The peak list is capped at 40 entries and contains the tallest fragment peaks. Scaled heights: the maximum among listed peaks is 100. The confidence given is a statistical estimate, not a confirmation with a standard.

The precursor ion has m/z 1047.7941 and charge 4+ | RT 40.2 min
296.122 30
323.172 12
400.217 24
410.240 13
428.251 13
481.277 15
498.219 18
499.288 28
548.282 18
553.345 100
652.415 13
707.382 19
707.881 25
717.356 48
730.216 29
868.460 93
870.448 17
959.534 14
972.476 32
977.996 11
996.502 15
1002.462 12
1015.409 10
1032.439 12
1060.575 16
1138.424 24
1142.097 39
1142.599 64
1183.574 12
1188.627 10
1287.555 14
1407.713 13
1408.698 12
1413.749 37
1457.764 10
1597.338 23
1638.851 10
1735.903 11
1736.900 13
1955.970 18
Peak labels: internal PPQ at 323.172; b5-H2O at 410.240; b5 at 428.251; b6-H2O at 481.277; internal PAEEA at 498.219; b6 at 499.288; internal PPPQQ at 548.282; y5 at 553.345; y6 at 652.415; y13 2+ at 707.382; y13 2+ M+1 at 707.881; y16 2+ at 868.460; y9 at 959.534; b11 at 996.502; y10 at 1060.575; y21 2+ at 1142.097; y21 2+ M+1 at 1142.599; y11 at 1188.627; y13 at 1413.749; y15 at 1638.851; y16 at 1735.903; y16 M+1 at 1736.900
Top hit: VVASAAPAEEAPVVEEVEKPPPQQPPQPQQTGSYVPPALR
Reliability: strong
Modifications: none
Chemical formula: C187H295N49O60
Calculated mass: 4187.1539 Da
Precursor mass error: -1.6 ppm
Matched intensity: 63%
Cleavages seen: 12 of 39
Measured neutral mass: 4187.147 Da
Stretches of unproven order: V1-A5, P7-A11, P12-K19, P20-Q24, P26-Q27, P28-Q29, G32-Y34, P36-R40

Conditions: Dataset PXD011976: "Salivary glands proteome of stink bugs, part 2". The sample comes from Nezara viridula. Conditions of this sample: material: salivary glands; sex and stage: mature female; extract: soluble protein extract, trypsin digest. The enzyme used for digestion was trypsin. Acquisition instrument: Q Exactive Plus.